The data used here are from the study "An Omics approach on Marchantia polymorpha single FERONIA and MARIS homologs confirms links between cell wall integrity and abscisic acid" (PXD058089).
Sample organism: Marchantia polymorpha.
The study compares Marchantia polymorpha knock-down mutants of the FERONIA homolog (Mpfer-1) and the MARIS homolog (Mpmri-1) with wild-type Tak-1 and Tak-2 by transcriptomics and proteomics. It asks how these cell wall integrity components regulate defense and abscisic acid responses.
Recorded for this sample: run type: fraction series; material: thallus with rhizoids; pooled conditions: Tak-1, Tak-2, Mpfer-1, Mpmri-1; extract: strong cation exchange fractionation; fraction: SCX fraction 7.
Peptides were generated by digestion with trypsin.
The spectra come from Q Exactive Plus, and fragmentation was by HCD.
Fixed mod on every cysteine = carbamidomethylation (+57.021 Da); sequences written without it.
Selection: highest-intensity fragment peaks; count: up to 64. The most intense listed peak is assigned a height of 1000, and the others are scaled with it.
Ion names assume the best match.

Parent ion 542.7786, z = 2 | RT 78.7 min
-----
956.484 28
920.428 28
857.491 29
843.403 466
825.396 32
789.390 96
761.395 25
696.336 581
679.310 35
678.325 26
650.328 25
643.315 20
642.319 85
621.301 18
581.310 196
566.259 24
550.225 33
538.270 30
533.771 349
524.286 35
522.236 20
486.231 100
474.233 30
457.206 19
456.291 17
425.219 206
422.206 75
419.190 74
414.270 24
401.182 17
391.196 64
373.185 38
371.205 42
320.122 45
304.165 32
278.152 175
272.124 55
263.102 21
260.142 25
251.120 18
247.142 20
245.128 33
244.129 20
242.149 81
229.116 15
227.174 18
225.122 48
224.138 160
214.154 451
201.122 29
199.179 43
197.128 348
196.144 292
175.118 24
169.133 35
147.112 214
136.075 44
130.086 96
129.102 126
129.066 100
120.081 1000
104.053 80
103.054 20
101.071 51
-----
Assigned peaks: 101.07 = a1 | 104.05 = immonium M | 120.08 = immonium F | 129.10 = y1-H2O | 130.09 = y1-NH3 | 147.11 = y1 | 214.15 = a2 | 224.14 = b2-H2O | 225.12 = b2-NH3 | 242.15 = b2 | 247.14 = internal-VF | 260.14 = y2-H2O | 263.10 = internal-FN(deam) | 272.12 = internal-N(deam)GV | 278.15 = y2 | 304.17 = internal-GVF | 320.12 = internal-FN(deam)G | 371.21 = b3-H2O | 419.19 = internal-FN(deam)GV | 422.21 = y7^2 | 425.22 = y3 | 486.23 = b4-H2O | 524.29 = y4 | 533.77 = p-H2O^2 | 581.31 = y5 | 642.32 = b6-H2O | 679.31 = y6-NH3 | 696.34 = y6 | 789.39 = b7-H2O | 843.40 = y7 | 920.43 = b8-H2O | 956.48 = y8
What it could be:
#1 QIFN(deam)GVFMK (0.99)
Mods: deamidation on N4 | Precursor mass error: +0.3 ppm | Matched intensity: 77% | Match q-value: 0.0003 | From protein: Ribosomal protein L30 ferredoxin-like fold domain-containing protein (AXG93_4492s1460, A0A176W789) | Protein positions: 113-121 | Organism: Marchantia polymorpha | Observed mass: 1083.543 Da | Order not fixed by the main ion series: none